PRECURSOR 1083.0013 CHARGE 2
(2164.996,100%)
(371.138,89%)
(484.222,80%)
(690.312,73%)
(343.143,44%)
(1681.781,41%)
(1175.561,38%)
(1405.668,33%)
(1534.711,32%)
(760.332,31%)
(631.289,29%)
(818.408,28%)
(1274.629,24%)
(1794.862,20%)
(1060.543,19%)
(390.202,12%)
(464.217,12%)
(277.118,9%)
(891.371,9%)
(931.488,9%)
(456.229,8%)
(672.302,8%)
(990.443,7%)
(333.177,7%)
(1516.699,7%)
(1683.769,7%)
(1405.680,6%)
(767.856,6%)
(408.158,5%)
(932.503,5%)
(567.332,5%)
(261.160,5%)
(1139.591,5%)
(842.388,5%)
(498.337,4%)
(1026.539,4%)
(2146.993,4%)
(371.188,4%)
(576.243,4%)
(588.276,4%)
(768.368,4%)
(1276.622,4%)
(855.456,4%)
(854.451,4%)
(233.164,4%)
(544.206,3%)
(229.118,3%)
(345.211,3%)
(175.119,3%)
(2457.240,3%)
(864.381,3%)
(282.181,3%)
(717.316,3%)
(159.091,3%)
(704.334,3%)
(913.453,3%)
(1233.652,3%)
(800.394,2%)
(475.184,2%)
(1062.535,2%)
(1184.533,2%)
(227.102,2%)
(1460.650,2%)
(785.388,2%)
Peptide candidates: {"C[Pyro-carbamidomethyl]GGILFEMVDEIKPEMGEK": "70%"}
Observed mass: 2163.988 Da
Ions assigned: 227.102 is int(PE) | 233.164 is int(LF-CO) | 261.160 is int(LF) | 277.118 is int(FE) | 333.177 is y3 | 343.143 is a4 | 371.138 is b4 | 390.202 is int(LFE) | 408.158 is int(FEM) | 456.229 is a5 | 464.217 is y4 | 475.184 is int(EMVD) | 484.222 is b5 | 544.206 is int(PEMGE) | 631.289 is b6 | 672.302 is y6-H2O | 690.312 is y6 | 760.332 is b7 | 767.856 is y13^2 | 800.394 is y7-H2O | 818.408 is y7 | 842.388 is b15-H2O^2 | 891.371 is b8 | 931.488 is y8 | 990.443 is b9 | 1060.543 is y9 | 1175.561 is y10 | 1274.629 is y11 | 1405.668 is y12 | 1516.699 is y13-H2O | 1534.711 is y13 | 1681.781 is y14 | 1683.769 is b15-H2O | 1794.862 is y15 | 2164.996 is p

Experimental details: The analysed material came from Nematostella vectensis. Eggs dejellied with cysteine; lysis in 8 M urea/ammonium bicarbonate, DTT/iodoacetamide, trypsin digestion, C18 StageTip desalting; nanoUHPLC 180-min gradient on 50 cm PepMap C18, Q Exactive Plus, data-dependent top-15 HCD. The digest was prepared with trypsin. The peak lists were processed by MaxQuant, which moves fragments of known charge to their 1+ m/z.